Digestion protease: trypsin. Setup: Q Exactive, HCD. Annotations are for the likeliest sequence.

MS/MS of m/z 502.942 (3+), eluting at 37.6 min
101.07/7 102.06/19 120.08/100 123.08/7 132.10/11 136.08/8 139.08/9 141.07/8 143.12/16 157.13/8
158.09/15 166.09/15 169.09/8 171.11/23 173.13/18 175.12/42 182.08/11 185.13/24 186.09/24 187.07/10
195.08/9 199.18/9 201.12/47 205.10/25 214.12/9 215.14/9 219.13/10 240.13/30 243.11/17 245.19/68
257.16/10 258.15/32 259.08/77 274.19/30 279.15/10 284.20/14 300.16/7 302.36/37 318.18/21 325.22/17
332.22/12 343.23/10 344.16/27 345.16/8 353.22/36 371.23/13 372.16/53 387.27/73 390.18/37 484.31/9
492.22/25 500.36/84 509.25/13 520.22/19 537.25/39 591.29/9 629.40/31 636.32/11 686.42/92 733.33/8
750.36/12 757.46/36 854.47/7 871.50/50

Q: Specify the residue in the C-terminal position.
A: The residue is arginine (R).

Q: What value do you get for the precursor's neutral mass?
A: 1505.804 Da, which is the difference m/z − 1.00728 multiplied by 3.

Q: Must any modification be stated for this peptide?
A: No, none.

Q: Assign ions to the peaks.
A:
101.07  immonium Q
102.06  immonium E
120.08  immonium F
158.09  y1-NH3
175.12  y1
186.09  internal GQ
187.07  internal GE
205.10  b2
214.12  internal VN
243.11  internal GGQ
257.16  y2-NH3
274.19  y2
300.16  internal GEI
387.27  y3
390.18  b4
500.36  y4
509.25  a5
520.22  b5-NH3
537.25  b5
629.40  y5
636.32  b6
686.42  y6
733.33  b7-NH3
750.36  b7
757.46  y7
854.47  y8-NH3
871.50  y8

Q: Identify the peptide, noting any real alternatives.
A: FGGQFVNAGEIIVR
How sure: almost certain
Lower-ranked matches: none

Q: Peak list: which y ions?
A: y1, y2, y3, y4, y5, y6, y7 and y8.

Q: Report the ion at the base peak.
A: The identity of the m/z 120.08 peak is immonium F: the immonium ion of phenylalanine.